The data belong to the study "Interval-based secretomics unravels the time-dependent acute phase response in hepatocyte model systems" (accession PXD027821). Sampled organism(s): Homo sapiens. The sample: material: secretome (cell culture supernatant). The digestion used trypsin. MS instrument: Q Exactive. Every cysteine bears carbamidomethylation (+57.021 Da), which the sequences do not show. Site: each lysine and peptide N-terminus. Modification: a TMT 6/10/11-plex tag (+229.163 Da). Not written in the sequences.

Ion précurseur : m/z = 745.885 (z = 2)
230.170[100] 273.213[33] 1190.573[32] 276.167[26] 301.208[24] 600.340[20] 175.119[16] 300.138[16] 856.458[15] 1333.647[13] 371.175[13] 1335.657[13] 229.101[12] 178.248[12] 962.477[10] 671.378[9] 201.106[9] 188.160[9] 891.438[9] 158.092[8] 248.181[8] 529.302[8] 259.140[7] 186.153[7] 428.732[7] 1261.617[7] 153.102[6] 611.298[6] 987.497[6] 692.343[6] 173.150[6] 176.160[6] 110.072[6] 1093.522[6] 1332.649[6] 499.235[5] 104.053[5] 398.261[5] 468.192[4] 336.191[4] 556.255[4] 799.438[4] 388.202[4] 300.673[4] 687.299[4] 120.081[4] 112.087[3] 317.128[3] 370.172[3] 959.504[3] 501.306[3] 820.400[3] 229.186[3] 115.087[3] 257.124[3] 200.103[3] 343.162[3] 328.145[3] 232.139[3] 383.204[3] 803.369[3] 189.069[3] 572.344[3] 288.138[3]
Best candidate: APMAAQGMVETR
Confidence: 99%
Formula: C59[13C]4H108N17[15N]O19S2; Cleavages seen: 10 of 11; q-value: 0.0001; Protein: Guanine nucleotide-binding protein subunit alpha-13 (GNA13, Q14344); Organism: Homo sapiens
Interpreted peaks:
230.17,cleaved tag
273.21,a1
1190.57,y11
276.17,y2
301.21,b1
600.34,b4
175.12,y1
300.14,int. PMA
856.46,b7
371.18,int. PMAA
229.10,int. PM
962.48,y9
671.38,b5
201.11,int. PM-28
891.44,y8
158.09,y1-17
529.30,b3
259.14,y2-17
987.50,b8
692.34,y6
1093.52,y10
499.24,int. PMAAQ
104.05,immonium M
398.26,b2
556.26,int. PMAAQG
799.44,b6
112.09,immonium R-17
317.13,int. QGM
959.50,a8
501.31,a3
820.40,y7
257.12,int. AQG
200.10,int. AQ
803.37,y7-17
189.07,int. GM
572.34,a4
288.14,int. GMV